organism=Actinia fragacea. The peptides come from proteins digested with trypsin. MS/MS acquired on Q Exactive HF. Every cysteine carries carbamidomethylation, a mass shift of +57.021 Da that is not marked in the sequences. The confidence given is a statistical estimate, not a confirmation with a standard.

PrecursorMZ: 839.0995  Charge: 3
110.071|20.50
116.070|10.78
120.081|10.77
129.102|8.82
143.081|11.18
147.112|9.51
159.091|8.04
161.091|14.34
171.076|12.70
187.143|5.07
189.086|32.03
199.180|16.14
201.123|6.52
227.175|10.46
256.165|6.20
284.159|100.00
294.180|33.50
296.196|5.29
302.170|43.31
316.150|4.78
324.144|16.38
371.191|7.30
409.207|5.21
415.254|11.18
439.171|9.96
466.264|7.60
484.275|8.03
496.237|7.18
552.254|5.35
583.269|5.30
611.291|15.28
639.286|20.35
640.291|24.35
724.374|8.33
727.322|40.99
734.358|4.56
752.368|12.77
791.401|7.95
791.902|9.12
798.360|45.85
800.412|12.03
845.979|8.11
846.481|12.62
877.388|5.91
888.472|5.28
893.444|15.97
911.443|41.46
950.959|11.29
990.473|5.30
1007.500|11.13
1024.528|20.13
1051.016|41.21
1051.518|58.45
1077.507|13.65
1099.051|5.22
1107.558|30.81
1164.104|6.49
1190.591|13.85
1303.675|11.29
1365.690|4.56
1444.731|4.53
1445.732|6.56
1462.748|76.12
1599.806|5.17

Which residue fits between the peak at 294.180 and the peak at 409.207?
The residue mass of aspartate (D) is 115.027, which matches the gap of 115.027.

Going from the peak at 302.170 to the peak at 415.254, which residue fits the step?
Peak-to-peak difference 113.084; matches leucine or isoleucine (L/I), residue mass 113.084.

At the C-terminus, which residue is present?
Lysine (K)

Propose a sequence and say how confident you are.
- STILSIDWHPNNLLLASGSSDFK (99%)

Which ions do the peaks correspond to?
* 110.071 = imm H
* 120.081 = imm F
* 129.102 = y1-18
* 147.112 = y1
* 159.091 = imm W
* 161.091 = a2
* 171.076 = b2-18
* 189.086 = b2
* 199.180 = int IL-28
* 201.123 = int LS
* 227.175 = int IL
* 284.159 = b3-18
* 294.180 = y2
* 302.170 = b3
* 316.150 = int SID
* 324.144 = int WH
* 409.207 = y3
* 415.254 = b4
* 439.171 = int DWH
* 484.275 = b5-18
* 496.237 = y4
* 552.254 = int IDWH
* 583.269 = y5
* 640.291 = y6
* 727.322 = y7
* 791.401 = y15-18^2
* 791.902 = y15-18^2 isotope
* 798.360 = y8
* 800.412 = y15^2
* 893.444 = y16^2
* 911.443 = y9
* 950.959 = y17^2
* 1007.500 = y18^2
* 1024.528 = y10
* 1051.016 = y19^2
* 1051.518 = y19^2 isotope
* 1099.051 = y20-17^2
* 1107.558 = y20^2
* 1164.104 = y21^2
* 1365.690 = y13
* 1444.731 = y14-18
* 1445.732 = y14-17
* 1462.748 = y14
* 1599.806 = y15

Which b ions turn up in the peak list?
b2, b3 and b4.

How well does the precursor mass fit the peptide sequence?
Calculation gives m/z 839.0991, hence an error of +0.5 ppm.